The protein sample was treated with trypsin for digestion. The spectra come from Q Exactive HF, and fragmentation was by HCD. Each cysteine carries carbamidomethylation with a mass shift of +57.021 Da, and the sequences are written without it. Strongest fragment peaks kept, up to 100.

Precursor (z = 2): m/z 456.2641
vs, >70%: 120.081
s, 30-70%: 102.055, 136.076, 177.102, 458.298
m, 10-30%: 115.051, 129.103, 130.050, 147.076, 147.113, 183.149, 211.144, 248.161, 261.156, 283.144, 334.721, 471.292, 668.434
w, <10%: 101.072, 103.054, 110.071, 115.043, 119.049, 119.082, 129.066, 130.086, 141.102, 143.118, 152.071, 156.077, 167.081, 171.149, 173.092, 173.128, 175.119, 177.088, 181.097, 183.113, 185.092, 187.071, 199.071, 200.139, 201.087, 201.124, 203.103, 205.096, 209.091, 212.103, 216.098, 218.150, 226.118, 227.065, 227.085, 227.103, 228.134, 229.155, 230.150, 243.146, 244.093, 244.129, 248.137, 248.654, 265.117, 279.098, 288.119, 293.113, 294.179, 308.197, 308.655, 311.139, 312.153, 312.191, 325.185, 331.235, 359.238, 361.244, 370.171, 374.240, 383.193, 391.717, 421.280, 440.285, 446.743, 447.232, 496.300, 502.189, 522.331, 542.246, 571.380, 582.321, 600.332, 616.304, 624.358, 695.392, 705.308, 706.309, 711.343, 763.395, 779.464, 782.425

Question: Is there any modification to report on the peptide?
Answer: No, none.

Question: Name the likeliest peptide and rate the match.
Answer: GGEPLPLTK - 0.99

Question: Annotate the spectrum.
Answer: immonium E = 102.06; b2 = 115.05; y1-H2O = 129.10; y1-NH3 = 130.09; y1 = 147.11; a3 = 216.10; y2-H2O = 230.15; b3 = 244.09; y2 = 248.16; int(PLT-H2O) = 294.18; int(PLP) = 308.20; int(PLT) = 312.19; y6(2+) = 334.72; y3 = 361.24; int(PLPL) = 421.28; y4-H2O = 440.29; y4 = 458.30; int(PLPLT) = 522.33; y5 = 571.38; y6 = 668.43; y7-H2O = 779.46
Likely co-fragmented peptide: EDITQSAQHALR, charge 3, m/z 456.90; its peaks: y1 = 175.12; y3 = 359.24; y4 = 496.30; y5 = 624.36; y6 = 695.39; y7 = 782.43